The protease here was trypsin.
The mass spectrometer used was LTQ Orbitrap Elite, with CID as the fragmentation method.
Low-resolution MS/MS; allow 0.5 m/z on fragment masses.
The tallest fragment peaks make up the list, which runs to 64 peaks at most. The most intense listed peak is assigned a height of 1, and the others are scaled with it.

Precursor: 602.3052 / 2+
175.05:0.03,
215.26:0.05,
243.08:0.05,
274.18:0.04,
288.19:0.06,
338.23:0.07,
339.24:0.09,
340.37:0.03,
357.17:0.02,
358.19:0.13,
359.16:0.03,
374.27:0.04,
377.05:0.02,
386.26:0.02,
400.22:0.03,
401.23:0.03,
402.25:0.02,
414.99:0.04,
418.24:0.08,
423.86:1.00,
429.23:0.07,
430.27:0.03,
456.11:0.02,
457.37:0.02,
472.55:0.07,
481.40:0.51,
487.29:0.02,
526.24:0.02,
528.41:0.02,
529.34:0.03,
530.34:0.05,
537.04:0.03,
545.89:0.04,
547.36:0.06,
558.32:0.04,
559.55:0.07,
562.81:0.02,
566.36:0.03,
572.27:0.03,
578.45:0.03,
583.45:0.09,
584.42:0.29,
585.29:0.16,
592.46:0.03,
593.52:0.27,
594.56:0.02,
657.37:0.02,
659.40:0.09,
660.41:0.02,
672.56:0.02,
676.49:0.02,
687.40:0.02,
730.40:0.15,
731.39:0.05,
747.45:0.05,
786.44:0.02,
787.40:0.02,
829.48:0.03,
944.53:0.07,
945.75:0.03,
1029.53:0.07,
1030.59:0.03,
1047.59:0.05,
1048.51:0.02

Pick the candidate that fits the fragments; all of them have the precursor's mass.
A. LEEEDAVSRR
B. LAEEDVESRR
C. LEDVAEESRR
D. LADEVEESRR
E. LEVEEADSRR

Candidate C.

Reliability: very strong, 99%
Ions assigned:
y1: 175.05
y3: 418.24
y4: 547.36
y6: 747.45
y6^2: 374.27
y7^2: 423.86
y8^2: 481.40
b2: 243.08
b3: 358.19
b4: 457.37
b6: 657.37
b7: 786.44
b9: 1029.53
y3-H2O: 400.22
y3-NH3: 401.23
y4-H2O: 529.34
y4-NH3: 530.34
y5-NH3: 659.40
y6-NH3: 730.40
y7-NH3: 829.48
y8-NH3: 944.53
a2: 215.26
a4: 429.23
parent-H2O^2: 593.52
b3 iso1: 359.16
y5-NH3 iso1: 660.41
y6-NH3 iso1: 731.39
b9 iso1: 1030.59